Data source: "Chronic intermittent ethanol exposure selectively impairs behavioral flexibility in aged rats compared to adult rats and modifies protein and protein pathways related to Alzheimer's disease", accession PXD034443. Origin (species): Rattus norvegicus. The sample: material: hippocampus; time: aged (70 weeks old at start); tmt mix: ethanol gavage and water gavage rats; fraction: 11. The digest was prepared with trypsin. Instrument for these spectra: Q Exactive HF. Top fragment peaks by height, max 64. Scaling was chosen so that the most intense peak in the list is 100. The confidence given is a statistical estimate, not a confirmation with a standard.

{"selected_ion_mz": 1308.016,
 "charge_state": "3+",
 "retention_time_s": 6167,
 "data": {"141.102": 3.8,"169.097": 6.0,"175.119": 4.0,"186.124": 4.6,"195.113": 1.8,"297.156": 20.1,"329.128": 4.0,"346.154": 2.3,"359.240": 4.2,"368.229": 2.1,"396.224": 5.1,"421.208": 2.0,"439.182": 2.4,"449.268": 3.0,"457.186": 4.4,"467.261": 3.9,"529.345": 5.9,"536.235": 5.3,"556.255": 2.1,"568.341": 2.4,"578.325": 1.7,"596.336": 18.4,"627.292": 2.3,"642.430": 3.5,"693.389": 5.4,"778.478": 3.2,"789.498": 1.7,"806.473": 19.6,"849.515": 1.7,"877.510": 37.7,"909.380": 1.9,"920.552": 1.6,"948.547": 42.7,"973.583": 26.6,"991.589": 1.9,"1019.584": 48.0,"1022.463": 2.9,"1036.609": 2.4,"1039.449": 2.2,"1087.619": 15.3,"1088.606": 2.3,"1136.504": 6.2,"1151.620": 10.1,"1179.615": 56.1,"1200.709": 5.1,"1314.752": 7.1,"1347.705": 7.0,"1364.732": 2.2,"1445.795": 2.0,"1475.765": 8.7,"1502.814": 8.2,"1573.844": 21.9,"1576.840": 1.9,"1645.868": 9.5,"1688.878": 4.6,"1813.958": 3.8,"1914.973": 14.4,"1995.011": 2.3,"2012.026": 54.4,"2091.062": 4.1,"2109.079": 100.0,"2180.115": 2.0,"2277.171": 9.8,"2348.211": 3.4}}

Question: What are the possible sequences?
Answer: (+304.21)-GSFPLAAAC(+57.02)PAQVAPAPPPEDAGMNLNPSFLGIALR
Assignment confidence: very high, 99%

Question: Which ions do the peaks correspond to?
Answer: int. PA-CO (141.102), int. PA (169.097), y1 (175.119), int. PP (195.113), int. PAQ (297.156), int. AC(+57.02)P (329.128), y3 (359.240), int. PAQV (396.224), int. PPPE (421.208), int. PPED (439.182), b2 (449.268), int. C(+57.02)PAQ (457.186), int. PAQVA (467.261), y5 (529.345), int. PPPED (536.235), a3 (568.341), b3-H2O (578.325), b3 (596.336), y6 (642.430), b4 (693.389), a5 (778.478), y7 (789.498), b5 (806.473), a6 (849.515), b6 (877.510), a7 (920.552), b7 (948.547), y9 (973.583), a8 (991.589), b8 (1019.584), y10 (1087.619), a9 (1151.620), b9 (1179.615), y11 (1200.709), y12 (1314.752), b11 (1347.705), y13 (1445.795), b12 (1475.765), y14 (1502.814), y15 (1573.844), b14 (1645.868), y16 (1688.878), b16 (1813.958), y18 (1914.973), y19-NH3 (1995.011), y19 (2012.026), y20-H2O (2091.062), y20 (2109.079), y21 (2180.115), y22 (2277.171), y23 (2348.211)

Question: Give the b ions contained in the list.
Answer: b2, b3, b4, b5, b6, b7, b8, b9, b11, b12, b14 and b16.

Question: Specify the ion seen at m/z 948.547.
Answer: That's b7 at m/z 948.547, in other words the first 7 residues (GSFPLAA), charge 1+.